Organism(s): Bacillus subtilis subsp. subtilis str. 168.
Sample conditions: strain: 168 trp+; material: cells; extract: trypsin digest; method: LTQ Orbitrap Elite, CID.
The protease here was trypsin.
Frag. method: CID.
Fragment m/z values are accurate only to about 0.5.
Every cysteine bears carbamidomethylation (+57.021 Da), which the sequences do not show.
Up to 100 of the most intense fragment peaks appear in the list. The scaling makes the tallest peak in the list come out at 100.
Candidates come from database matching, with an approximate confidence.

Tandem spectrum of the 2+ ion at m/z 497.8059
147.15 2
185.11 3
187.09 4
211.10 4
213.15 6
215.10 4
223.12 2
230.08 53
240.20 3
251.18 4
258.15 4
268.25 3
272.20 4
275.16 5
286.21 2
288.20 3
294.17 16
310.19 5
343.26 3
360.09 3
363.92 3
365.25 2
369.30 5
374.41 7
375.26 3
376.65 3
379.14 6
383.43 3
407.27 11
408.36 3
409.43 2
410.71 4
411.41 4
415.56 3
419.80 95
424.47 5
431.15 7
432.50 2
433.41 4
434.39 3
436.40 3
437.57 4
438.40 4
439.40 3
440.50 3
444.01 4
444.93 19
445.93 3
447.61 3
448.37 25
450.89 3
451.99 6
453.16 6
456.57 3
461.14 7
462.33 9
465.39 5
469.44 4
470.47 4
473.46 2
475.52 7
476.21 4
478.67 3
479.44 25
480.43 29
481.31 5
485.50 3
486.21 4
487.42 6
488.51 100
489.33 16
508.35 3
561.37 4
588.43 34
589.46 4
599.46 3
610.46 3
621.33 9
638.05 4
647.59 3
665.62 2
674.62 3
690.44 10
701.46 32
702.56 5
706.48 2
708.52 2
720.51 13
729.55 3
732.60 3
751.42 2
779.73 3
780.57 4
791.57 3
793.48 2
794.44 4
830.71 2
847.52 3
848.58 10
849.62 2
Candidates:
* VGHITLVQK - 0.99
Chemical formula: C45H79N13O12
Calculated mass: 993.5971 Da
Precursor error: +0.1 ppm
Share of listed intensity explained: 50%
Bond coverage: 8 of 8
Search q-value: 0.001
Precursor neutral mass: 993.597 Da
Peaks accounted for: 147.15 [y1], 275.16 [y2], 487.42 [y4], 588.43 [y5], 701.46 [y6], 419.80 [y7(2+)], 448.37 [y8(2+)], 294.17 [b3], 407.27 [b4], 508.35 [b5], 621.33 [b6], 720.51 [b7], 848.58 [b8], 480.43 [a5], 488.51 [precursor-H2O(2+)], 408.36 [b4 13C], 589.46 [y5 13C], 849.62 [b8 13C]